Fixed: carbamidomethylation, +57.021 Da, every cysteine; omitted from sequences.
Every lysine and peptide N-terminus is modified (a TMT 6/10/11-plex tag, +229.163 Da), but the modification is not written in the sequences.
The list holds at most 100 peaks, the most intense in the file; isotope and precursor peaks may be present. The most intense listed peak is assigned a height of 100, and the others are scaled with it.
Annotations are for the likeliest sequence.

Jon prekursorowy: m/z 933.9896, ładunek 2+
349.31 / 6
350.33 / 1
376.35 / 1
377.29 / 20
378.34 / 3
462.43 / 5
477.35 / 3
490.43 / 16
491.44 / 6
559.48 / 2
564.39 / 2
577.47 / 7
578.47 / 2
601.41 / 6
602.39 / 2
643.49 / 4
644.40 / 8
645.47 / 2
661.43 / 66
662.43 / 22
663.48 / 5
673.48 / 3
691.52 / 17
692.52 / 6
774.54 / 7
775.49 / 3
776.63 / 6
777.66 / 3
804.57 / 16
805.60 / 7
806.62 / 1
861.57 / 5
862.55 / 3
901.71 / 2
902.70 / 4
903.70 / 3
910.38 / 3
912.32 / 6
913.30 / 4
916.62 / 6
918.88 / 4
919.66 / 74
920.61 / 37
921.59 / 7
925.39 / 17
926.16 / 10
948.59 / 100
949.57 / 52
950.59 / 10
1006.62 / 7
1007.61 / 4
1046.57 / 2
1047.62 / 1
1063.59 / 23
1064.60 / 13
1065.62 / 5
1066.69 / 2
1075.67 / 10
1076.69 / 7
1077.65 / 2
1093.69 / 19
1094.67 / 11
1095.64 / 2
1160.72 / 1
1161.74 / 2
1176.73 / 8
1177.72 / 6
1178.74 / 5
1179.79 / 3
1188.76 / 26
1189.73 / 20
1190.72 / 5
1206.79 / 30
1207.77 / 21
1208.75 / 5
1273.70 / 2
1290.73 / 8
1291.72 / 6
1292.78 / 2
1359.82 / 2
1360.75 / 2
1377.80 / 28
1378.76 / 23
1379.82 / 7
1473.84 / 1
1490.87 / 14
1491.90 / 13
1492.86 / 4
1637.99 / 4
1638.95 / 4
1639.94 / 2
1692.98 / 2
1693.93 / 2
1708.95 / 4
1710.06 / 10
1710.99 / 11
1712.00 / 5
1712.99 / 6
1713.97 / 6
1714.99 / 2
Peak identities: y5 at 477.35 | y6 +S at 564.39 | y7 +P at 661.43 | y8 +I at 774.54 | y9 +S at 861.57 | y10 +S at 948.59 | y11 +D at 1063.59 | y12 +I at 1176.73 | y13 +N at 1290.73 | y14 +S at 1377.80 | y15 +I at 1490.87 | b1 +F at 377.29 | b2 +I at 490.43 | b3 +S at 577.47 | b4 +N at 691.52 | b5 +I at 804.57 | b6 +D at 919.66 | b7 +S at 1006.62 | b8 +S at 1093.69 | b9 +I at 1206.79 | b15 at 1692.98 | y7-H2O at 643.49 | y7-NH3 at 644.40 | y11-NH3 at 1046.57 | y13-NH3 at 1273.70 | y14-H2O at 1359.82 | y15-NH3 at 1473.84 | b3-H2O at 559.48 | b4-H2O at 673.48 | b6-NH3 at 902.70 | b8-H2O at 1075.67 | b9-H2O at 1188.76 | a1 at 349.31 | a2 at 462.43 | a5 at 776.63 | parent-H2O²⁺ at 925.39 | b1 13C at 378.34 | b2 13C at 491.44 | b3 13C at 578.47 | y7-NH3 13C at 645.47 | y7 13C at 662.43 | b4 13C at 692.52 | y8 13C at 775.49 | b5 13C at 805.60 | y9 13C at 862.55 | b6 13C at 920.61 | y10 13C at 949.57 | b7 13C at 1007.61 | y11-NH3 13C at 1047.62 | y11 13C at 1064.60 | b8 13C at 1094.67 | y12 13C at 1177.72 | b9 13C at 1207.77 | y13 13C at 1291.72 | y14 13C at 1378.76 | y15 13C at 1491.90 | b15 13C at 1693.93
Suggested sequence: FISNIDSSIPSGSTGR
Match probability: 99%
Competing matches: none in contention
PTMs: only the fixed ones
Molecular formula: C77[13C]4H132N21[15N]O28
Calculated monoisotopic mass: 1865.9686 Da
Precursor mass error: -2.1 ppm
Intensity explained: 80%
Bonds covered: 12 of 15
Order not shown by the fragments: G12-G15

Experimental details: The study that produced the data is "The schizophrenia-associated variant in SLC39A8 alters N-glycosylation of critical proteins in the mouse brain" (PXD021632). Cortex lysed in SDS, S-trap tryptic digestion, N-glycopeptide enrichment by HILIC and multi-lectin (ConA, WGA, RCA120), PNGase F deglycosylation, TMT 10-plex labelling, high-pH fractionation into 15 fractions, Orbitrap Fusion Lumos LC-MS/MS. Recorded for this sample: organism: Mus musculus; material: cerebral cortex; time: adult; extract: N-glycopeptides (HILIC and multi-lectin enrichment, PNGase F deglycosylated); fraction: 11. Protease for the digest: trypsin. Spectra were recorded on Orbitrap Fusion Lumos using CID fragmentation. Fragment tolerance: 0.5 m/z.